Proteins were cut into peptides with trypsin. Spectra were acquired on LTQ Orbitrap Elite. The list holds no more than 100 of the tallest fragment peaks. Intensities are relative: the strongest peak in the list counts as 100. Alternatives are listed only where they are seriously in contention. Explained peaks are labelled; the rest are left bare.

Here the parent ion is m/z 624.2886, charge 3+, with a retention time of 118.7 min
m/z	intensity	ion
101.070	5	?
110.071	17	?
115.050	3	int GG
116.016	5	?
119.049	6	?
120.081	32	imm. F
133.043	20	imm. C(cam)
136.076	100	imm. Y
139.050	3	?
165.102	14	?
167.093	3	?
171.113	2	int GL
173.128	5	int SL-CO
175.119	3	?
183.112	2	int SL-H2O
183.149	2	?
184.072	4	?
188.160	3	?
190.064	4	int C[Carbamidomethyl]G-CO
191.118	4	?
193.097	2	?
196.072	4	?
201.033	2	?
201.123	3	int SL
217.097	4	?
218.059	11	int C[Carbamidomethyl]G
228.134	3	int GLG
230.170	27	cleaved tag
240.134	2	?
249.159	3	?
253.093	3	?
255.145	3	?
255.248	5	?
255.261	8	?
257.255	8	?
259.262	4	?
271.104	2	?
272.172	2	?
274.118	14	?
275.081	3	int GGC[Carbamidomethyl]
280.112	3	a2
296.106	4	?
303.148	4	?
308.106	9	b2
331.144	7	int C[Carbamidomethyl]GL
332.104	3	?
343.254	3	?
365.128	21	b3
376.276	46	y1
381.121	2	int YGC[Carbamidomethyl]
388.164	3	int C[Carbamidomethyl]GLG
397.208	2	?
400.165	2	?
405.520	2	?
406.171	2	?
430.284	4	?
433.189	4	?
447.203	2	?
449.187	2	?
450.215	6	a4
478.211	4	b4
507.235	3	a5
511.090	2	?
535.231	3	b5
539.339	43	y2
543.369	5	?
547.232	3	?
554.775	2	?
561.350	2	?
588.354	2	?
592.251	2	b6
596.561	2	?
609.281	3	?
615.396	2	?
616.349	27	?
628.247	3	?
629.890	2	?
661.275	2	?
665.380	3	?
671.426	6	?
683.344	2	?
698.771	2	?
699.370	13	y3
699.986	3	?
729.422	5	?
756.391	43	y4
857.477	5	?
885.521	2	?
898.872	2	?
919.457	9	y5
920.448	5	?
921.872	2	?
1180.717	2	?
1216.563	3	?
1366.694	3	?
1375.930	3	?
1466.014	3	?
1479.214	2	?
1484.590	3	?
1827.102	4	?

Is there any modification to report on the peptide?
Yes. Modification entry: carbamidomethylation on C2, carbamidomethylation on C7, carbamidomethylation on C12 and a TMT 6/10/11-plex tag on K14.

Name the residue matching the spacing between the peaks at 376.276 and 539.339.
It works out to 163.063, which fits tyrosine (Y) (residue mass 163.063).

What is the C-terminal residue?
Lysine, written K.

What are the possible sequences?
FC[Carbamidomethyl]GLGGC[Carbamidomethyl]SLYGC[Carbamidomethyl]YK[TMT6plex], 0.99

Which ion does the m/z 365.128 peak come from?
The peak at m/z 365.128 belongs to b3, i.e. the first 3 residues (FCG), charge 1+.

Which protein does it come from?
Myticin C (H6BJK4), residues 33 to 46; it is shared, with other genes numbering 2.

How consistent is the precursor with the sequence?
That is an error of +1.3 ppm, since the calculated m/z is 624.2878.